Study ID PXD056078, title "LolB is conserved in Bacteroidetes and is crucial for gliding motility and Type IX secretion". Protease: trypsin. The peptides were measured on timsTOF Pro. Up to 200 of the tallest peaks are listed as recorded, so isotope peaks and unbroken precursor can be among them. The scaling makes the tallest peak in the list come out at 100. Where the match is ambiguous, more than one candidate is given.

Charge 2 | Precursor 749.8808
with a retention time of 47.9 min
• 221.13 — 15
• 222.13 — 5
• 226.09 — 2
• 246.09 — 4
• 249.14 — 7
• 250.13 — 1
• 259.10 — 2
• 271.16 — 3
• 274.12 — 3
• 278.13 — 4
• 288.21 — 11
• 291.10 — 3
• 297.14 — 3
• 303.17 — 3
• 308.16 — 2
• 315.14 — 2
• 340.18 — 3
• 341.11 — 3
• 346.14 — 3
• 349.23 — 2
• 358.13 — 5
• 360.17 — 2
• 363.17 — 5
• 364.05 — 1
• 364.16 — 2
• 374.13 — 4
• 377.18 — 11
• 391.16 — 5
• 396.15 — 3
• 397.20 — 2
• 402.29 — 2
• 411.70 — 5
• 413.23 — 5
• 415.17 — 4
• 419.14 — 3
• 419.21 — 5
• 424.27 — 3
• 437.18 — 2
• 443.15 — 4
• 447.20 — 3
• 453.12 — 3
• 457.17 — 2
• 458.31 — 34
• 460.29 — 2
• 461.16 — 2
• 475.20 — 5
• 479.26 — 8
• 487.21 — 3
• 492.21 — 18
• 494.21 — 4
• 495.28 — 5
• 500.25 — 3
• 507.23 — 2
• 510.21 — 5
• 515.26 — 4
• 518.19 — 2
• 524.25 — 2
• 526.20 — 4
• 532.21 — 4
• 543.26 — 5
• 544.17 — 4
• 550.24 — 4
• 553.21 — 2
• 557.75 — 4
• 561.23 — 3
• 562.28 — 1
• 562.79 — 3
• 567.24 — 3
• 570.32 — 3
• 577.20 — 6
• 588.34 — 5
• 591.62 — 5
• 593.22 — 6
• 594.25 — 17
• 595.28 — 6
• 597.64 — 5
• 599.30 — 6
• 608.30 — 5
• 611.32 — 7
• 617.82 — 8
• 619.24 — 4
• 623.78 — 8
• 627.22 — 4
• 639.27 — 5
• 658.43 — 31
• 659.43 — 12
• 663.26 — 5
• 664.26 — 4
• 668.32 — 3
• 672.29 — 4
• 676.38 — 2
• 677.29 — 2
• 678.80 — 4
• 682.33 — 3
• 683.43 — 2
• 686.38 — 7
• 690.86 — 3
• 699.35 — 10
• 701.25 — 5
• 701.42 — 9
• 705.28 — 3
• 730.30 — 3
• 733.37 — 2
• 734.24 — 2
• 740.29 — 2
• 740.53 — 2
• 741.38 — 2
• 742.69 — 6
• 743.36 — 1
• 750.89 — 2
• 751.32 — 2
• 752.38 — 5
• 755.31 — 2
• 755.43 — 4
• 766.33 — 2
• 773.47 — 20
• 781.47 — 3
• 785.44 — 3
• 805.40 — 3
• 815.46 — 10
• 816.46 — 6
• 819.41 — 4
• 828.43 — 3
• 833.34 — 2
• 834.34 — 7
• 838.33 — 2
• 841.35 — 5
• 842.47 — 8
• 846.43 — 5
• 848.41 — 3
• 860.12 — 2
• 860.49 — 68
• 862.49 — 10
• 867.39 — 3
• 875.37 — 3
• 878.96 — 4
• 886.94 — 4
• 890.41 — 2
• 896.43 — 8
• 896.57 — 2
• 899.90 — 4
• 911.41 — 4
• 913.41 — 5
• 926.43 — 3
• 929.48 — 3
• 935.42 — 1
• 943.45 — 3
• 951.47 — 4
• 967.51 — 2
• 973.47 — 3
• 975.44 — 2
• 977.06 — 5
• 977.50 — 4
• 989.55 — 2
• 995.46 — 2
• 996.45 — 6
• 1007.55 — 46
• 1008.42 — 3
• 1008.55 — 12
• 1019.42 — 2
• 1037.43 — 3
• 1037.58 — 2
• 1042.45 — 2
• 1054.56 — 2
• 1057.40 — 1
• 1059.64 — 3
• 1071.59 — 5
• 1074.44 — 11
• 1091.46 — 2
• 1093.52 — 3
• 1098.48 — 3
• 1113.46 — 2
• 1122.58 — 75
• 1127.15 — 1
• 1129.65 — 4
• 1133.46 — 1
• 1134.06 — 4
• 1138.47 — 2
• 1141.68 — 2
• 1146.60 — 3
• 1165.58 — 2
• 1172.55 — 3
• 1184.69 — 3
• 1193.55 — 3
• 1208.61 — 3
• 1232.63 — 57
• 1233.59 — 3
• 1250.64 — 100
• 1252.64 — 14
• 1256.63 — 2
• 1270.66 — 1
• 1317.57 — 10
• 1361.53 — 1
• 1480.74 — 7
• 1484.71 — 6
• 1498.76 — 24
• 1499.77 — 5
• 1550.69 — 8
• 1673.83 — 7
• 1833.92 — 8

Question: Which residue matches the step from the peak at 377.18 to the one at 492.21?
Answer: Observed 115.03, residue mass 115.03, matched to aspartate (D).

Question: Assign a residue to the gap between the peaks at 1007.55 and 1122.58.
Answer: Subtraction gives 115.03, which matches the residue mass of aspartate (D) (115.03).

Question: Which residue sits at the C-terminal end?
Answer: Arginine (R).

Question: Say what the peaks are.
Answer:
- 1250.64: y11
- 1122.58: y10
- 860.49: y8
- 1232.63: y11-H2O
- 1007.55: y9
- 458.31: y4
- 658.43: y6
- 1498.76: parent
- 492.21: b4
- 221.13: a2
- 1008.55: y9 M+1
- 659.43: y6 M+1
- 377.18: b3
- 288.21: y2
- 699.35: y12++
- 842.47: y8-H2O
- 639.27: b5
- 1499.77: parent M+1
- 841.35: b7
- 222.13: a2 M+1
- 495.28: y9-H2O++
- 391.16: int FQD
- 755.43: y7-H2O
- 1233.59: y11-NH3
- 1098.48: b10
- 1193.55: b11-H2O
- 741.38: parent-NH3++
- 989.55: y9-H2O

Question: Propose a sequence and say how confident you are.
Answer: TFQDFSDSLGILR
Confidence: almost certain
Lower-ranked matches: none in contention

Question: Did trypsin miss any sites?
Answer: No missed sites.

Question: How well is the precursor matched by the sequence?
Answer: We calculate m/z 749.8805, so the error is +0.5 ppm.